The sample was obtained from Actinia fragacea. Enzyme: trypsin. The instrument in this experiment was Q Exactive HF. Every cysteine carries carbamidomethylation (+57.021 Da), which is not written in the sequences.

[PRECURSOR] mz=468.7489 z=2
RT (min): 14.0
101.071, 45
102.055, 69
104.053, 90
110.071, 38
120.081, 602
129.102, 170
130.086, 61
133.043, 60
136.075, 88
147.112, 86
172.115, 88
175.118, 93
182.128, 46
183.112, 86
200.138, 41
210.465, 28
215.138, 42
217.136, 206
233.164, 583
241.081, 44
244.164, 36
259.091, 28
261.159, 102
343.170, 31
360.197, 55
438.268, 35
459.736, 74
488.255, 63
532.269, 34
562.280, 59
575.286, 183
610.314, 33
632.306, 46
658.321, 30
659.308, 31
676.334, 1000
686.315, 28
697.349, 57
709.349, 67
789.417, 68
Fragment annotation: 175.12: y1, 360.20: y3, 488.26: y4, 575.29: y5, 676.33: y6, 789.42: y7, 261.16: b2, 343.17: y3-NH3, 658.32: y6-H2O, 659.31: y6-NH3, 233.16: a2, 459.74: prec-H2O 2+, 215.14: internal IT, 101.07: imm. Q, 120.08: imm. F
Proposed sequence: FITSQGQR
Confidence: very high
Precursor error: +0.8 ppm
Explained intensity: 65%